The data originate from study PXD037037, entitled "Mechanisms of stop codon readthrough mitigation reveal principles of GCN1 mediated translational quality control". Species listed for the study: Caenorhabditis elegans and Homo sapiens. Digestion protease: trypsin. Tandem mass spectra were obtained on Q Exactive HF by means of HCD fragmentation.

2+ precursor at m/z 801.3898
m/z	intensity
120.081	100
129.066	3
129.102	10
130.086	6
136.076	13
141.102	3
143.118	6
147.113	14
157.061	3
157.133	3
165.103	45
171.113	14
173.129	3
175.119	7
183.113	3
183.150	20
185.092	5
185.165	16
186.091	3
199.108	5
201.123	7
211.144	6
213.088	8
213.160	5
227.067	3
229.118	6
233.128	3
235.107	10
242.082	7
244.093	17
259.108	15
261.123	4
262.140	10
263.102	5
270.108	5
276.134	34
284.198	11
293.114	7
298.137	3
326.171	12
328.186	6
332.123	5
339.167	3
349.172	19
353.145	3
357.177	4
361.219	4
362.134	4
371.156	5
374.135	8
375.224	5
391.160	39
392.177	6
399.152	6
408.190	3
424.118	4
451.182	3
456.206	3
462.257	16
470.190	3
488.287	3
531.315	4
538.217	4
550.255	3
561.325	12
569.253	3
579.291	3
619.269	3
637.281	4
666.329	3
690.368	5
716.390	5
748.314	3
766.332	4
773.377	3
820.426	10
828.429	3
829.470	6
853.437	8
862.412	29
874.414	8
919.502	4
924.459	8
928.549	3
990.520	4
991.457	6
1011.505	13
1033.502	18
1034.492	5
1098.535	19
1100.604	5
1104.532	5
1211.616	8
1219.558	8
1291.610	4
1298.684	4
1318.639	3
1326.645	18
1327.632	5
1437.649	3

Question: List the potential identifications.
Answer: FQDLSSAYEVLSDK (prob. 0.99)

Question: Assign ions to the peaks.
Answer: 120.081: immonium F, 391.160: b3, 276.134: b2, 1098.535: y10, 349.172: y3, 1326.645: y12, 244.093: QD internal, 462.257: y4, 185.165: VL-CO internal, 259.108: b2-NH3, 147.113: y1, 1011.505: y9, 136.076: immonium Y, 561.325: y5, 235.107: AY internal, 129.102: y1-H2O, 262.140: y2, 374.135: b3-NH3, 1211.616: y11, 853.437: y7, 293.114: YE internal, 201.123: LS internal, 130.086: y1-NH3, 229.118: DL internal, 690.368: y6, 213.160: VL internal, 357.177: QDL internal, 451.182: SAYE internal, 183.113: LS-H2O internal, 1437.649: b13-H2O, 173.129: LS-CO internal
Probable co-eluting peptide: AVLVDLEPGTMDSVR [z=2] - 171.113: b2, 175.119: y1, 284.198: b3, 361.219: y3, 862.412: y8, 991.457: y9, 1104.532: y10, 1219.558: y11, 1318.639: y12